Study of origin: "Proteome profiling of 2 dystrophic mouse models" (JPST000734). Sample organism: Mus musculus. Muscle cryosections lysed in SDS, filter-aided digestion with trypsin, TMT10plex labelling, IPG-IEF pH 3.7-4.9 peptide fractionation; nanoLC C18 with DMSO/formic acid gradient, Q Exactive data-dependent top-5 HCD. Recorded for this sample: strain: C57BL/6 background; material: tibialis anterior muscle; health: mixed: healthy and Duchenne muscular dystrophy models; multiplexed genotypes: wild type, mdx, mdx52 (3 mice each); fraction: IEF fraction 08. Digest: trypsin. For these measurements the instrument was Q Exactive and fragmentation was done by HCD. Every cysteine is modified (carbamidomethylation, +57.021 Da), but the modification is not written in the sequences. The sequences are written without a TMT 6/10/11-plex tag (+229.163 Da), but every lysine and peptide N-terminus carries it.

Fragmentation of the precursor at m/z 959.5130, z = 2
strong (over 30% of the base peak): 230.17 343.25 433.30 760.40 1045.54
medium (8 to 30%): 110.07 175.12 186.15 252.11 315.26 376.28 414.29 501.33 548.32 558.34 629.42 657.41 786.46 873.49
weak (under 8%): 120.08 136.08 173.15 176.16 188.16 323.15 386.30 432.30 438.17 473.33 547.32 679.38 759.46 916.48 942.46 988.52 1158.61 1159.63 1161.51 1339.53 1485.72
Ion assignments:
230.17: tag ion
315.26: a1
343.25: b1
376.28: y1
386.30: a2
414.29: b2
433.30: y2
473.33: a3
501.33: b3
548.32: y3
558.34: b4
629.42: a5
657.41: b5
760.40: y5
786.46: b6
873.49: y6
988.52: y7
1045.54: b9
1158.61: b10
1159.63: b10 13C
1485.72: b13
Proposed sequence: LASGVEGSDIPDDGK, probability 99%
Modifications: only the fixed ones; Elemental formula: C76[13C]8H138N18[15N]2O30; Error: +0.9 ppm; Backbone bonds with an ion: 12 of 14; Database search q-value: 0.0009; Order taken from the database: G7-S8, P11-D12